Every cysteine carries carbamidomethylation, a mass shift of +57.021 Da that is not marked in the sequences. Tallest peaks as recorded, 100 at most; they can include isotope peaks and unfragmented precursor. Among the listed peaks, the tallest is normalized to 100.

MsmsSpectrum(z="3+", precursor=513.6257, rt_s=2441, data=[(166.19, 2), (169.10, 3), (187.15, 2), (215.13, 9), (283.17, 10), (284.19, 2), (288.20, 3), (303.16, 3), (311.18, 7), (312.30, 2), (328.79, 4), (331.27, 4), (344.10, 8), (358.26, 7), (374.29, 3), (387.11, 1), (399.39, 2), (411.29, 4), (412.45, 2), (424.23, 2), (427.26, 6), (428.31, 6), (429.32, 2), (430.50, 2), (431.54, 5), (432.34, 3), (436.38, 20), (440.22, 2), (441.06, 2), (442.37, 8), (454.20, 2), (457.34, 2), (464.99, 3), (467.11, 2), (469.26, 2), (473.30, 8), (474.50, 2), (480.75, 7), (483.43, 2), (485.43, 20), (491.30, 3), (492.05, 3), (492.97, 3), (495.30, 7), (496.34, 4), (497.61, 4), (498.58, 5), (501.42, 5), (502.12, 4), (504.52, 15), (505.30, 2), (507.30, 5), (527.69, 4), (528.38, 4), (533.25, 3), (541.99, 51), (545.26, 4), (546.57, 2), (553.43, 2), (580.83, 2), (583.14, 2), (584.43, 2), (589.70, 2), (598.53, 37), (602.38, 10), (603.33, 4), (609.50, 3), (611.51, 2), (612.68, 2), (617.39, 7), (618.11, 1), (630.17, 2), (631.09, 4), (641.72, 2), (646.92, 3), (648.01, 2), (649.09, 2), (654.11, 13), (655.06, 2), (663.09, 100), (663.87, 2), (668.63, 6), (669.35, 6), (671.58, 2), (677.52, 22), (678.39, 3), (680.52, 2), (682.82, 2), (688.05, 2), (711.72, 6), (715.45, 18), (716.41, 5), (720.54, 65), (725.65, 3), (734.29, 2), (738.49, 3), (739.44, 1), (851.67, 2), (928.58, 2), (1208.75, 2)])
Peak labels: 187.15 a2 | 215.13 b2 | 331.27 y2 | 344.10 b3 | 436.38 y11-H2O+++ | 485.43 y8++ | 541.99 y9++ | 598.53 y10++ | 654.11 y11-H2O++ | 663.09 y11++ | 720.54 y12++
Candidate: VDEILNAKPIDRR (high)
Modifications: none
Elemental formula: C66H115N21O21
Monoisotopic mass: 1537.8576 Da
Intensity explained: 49%
Bonds covered: 6 of 12
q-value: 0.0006
Precursor neutral mass: 1537.855 Da

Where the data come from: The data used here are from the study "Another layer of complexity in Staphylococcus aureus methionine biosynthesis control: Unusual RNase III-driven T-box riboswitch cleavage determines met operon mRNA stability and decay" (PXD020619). The sample originates from Staphylococcus aureus subsp. aureus str. Newman. Protease: trypsin. The experiment used CID for fragmentation. Low-resolution MS/MS; allow 0.5 m/z on fragment masses.